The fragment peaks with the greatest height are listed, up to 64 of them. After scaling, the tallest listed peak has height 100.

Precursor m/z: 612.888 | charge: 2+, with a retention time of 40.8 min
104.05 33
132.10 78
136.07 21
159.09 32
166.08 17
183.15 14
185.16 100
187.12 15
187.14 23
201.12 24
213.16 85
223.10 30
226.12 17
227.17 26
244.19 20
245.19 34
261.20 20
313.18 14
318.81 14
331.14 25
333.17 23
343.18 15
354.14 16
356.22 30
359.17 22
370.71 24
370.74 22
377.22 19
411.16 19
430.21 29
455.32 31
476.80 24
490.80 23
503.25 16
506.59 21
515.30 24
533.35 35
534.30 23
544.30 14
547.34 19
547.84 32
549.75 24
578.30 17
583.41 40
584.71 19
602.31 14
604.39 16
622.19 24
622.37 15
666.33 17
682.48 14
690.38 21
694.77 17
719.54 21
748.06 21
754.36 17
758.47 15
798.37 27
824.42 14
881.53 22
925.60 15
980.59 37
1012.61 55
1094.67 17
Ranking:
  LVSGWVKPIII - 99%
PTMs: none
Matched intensity: 43%
Backbone bonds with an ion: 7 of 10
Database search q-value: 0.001
Protein match: Isocitrate dehydrogenase [NADP] cytoplasmic (IDH1, O75874)
Protein positions: 120-130
Taxon: Homo sapiens
Peptide ends: one end was not made by the enzyme
Fragment matches:
a2	185.16
b2	213.16
y1	132.10
y9	1012.61
y5	583.41
b9	980.59
y2	245.19
Imm-W	159.09
y4	455.32
int VSGW	430.21
y2-H2O	227.17
int SGW	331.14
b9++	490.80
b10++	547.34
b7-NH3++	377.22
y10-NH3	1094.67
int GWV	343.18
y8	925.60
y6	682.48

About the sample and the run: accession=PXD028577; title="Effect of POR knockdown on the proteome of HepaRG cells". Sampled organism(s): Homo sapiens. Experimental condition: strain: HepaRG; material: differentiated HepaRG cells. Digestion: trypsin. The peptides were measured on 6550 iFunnel Q-TOF LC/MS.